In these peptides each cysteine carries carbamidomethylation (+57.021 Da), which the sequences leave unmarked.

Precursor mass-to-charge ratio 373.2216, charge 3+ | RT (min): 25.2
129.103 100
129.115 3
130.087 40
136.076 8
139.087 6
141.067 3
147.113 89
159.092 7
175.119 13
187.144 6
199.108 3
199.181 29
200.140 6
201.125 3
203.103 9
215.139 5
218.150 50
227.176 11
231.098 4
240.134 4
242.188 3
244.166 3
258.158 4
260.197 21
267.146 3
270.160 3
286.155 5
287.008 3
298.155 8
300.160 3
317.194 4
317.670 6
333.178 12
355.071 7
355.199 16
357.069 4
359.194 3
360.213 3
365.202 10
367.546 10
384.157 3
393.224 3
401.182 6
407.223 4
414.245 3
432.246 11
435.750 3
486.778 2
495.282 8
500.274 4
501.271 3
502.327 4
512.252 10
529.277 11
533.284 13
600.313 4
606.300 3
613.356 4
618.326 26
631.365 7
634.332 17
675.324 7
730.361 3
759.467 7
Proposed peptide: KTEKEELLK (99%)
Elemental formula: C49H88N12O17; Monoisotopic mass: 1116.6390 Da; Protein match: BRO1 domain-containing protein (A0A8R1WH06); Protein's organism: Bombyx mori
Peak assignments: y1-18 = 129.10, y1-17 = 130.09, y1 = 147.11, y3(2+) = 187.14, y2-18 = 242.19, y2 = 260.20, b5-17(2+) = 300.16, b3 = 359.19, precursor-17(3+) = 367.55, y7-18(2+) = 435.75, y8(2+) = 495.28, int KEEL = 500.27, y4 = 502.33, y5-18 = 613.36, y5 = 631.37, y6 = 759.47

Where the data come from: In terms of species, the sample is from Bombyx mori. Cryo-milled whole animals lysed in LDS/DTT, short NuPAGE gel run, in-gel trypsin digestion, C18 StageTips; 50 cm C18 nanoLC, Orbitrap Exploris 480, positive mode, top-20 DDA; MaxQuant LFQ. Proteins were proteolysed with trypsin. Fragmentation was carried out by HCD, with Orbitrap Exploris 480 as the instrument.